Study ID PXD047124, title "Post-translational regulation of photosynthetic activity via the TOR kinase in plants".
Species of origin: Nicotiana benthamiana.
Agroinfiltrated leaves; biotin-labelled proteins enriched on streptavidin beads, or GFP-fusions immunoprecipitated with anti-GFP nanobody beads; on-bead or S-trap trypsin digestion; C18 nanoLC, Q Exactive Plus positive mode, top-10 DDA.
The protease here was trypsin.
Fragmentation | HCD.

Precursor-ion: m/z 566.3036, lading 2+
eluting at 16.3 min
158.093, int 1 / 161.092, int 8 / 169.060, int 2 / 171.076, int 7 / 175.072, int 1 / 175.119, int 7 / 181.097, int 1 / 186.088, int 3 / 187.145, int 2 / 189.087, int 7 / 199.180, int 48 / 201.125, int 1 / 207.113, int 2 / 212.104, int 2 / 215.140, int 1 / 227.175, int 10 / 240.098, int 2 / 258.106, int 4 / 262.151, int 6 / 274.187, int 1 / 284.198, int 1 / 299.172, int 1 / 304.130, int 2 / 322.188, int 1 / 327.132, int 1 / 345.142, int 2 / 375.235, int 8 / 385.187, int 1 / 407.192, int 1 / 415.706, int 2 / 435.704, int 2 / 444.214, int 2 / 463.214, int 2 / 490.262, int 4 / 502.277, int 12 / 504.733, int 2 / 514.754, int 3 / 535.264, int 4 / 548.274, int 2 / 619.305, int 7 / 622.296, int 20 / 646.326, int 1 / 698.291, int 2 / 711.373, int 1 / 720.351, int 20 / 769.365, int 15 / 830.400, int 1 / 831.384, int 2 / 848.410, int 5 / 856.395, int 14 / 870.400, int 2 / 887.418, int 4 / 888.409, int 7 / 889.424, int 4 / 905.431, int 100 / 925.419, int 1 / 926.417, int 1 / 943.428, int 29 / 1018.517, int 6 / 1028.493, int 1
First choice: LIGQTEDISR
Chance of being right: 0.99
Mass error: -0.4 ppm; Intensity explained: 60%; Precursor neutral mass: 1130.593 Da
Annotation: 905.431 (y8+), 199.180 (a2+), 720.351 (y6+), 227.175 (b2+), 375.235 (y3+), 175.119 (y1+), 619.305 (y5+), 888.409 (y8-NH3+), 262.151 (y2+), 1018.517 (y9+), 848.410 (y7+), 490.262 (y4+), 887.418 (y8-H2O+), 186.088 (internal GQ), 444.214 (y8-H2O++), 831.384 (y7-NH3+), 415.706 (y7-H2O++), 299.172 (internal IGQ), 201.125 (internal IS), 830.400 (y7-H2O+), 158.093 (y1-NH3+), 284.198 (b3+)
Probably co-isolated: STSSFSC(cam)LSR [z=2] - 189.087 (b2+), 535.264 (y4+), 622.296 (y5+), 769.365 (y6+), 856.395 (y7+), 943.428 (y8+)